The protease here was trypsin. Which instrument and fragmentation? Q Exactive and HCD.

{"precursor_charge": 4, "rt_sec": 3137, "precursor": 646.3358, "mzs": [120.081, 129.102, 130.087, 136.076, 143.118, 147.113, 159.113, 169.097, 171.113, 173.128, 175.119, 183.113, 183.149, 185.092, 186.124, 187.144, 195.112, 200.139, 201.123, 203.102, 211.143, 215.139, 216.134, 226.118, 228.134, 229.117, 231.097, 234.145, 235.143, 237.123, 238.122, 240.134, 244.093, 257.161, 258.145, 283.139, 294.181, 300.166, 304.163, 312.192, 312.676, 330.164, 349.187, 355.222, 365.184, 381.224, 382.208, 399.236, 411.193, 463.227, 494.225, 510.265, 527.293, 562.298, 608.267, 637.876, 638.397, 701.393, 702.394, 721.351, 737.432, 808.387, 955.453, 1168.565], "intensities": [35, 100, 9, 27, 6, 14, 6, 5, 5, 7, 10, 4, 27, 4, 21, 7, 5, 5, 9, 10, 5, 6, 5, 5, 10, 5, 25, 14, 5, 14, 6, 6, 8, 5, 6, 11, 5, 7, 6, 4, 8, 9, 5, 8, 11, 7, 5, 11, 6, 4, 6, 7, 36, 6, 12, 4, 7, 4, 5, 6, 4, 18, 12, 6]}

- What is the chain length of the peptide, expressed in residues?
  Residues: 23.

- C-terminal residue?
  K (lysine).

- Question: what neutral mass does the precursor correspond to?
  2581.314 Da, the result of (m/z minus 1.00728) times 4.

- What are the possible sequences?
  * NGKVQPITEVYGKNVFSLNEMSK, probability 99%

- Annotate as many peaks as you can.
  120.081 [imm F], 129.102 [y1-H2O], 130.087 [y1-NH3], 136.076 [imm Y], 147.113 [y1], 173.128 [SL-CO internal], 183.113 [SL-H2O internal], 183.149 [PI-CO internal], 186.124 [GK internal], 187.144 [IT-CO internal], 200.139 [VQ-CO internal], 201.123 [SL internal], 203.102 [TE-CO internal], 211.143 [PI internal], 215.139 [IT internal], 216.134 [y2-H2O], 226.118 [QP internal], 228.134 [VQ internal], 229.117 [EV internal], 231.097 [TE internal], 234.145 [y2], 244.093 [NE internal], 283.139 [b3-NH3], 294.181 [PIT-H2O internal], 300.166 [b3], 304.163 [b6-NH3²⁺], 312.192 [PIT internal], 312.676 [b6²⁺], 330.164 [TEV internal], 349.187 [YGK internal], 365.184 [y3], 381.224 [b4-H2O], 382.208 [b4-NH3], 399.236 [b4], 463.227 [YGKN internal], 494.225 [y4], 510.265 [b5-NH3], 527.293 [b5], 608.267 [y5], 721.351 [y6], 737.432 [b7], 808.387 [y7], 955.453 [y8], 1168.565 [y10]

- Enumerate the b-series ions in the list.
  b3, b4, b5, b6 and b7.

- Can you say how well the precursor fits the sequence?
  Taking 646.3375 as the calculated m/z, the error equals -2.7 ppm.